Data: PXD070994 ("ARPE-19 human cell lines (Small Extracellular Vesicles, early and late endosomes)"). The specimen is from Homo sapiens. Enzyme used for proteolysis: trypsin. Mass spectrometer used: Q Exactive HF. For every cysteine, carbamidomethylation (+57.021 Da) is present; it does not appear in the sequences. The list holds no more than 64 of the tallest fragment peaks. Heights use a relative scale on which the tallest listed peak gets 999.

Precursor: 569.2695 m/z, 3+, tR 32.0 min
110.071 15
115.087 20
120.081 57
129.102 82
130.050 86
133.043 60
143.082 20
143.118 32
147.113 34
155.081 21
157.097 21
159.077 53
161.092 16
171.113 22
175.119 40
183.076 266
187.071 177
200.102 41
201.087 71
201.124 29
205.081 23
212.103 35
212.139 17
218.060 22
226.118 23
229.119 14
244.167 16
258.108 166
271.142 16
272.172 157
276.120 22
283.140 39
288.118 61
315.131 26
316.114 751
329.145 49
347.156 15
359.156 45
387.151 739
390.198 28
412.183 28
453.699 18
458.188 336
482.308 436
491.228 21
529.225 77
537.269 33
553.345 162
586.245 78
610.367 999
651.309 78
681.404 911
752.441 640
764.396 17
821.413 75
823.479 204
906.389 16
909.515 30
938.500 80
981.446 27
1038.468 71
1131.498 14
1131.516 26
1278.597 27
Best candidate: AQDLFGDDHNKNGFK
Estimated confidence: 90%
Competing matches: nothing close
Formula: C74H108N22O25 | Monoisotopic mass: 1704.7856 Da | Error: +0.6 ppm | Explained intensity: 7% | Precursor neutral mass: 1704.787 Da | Order not shown by the fragments: A1-Q2, G6-F14
Labelled peaks:
110.071,imm H
120.081,imm F
129.102,y1-H2O
147.113,y1
183.076,b2-NH3
200.102,b2
315.131,b3
1131.516,y10
1278.597,y11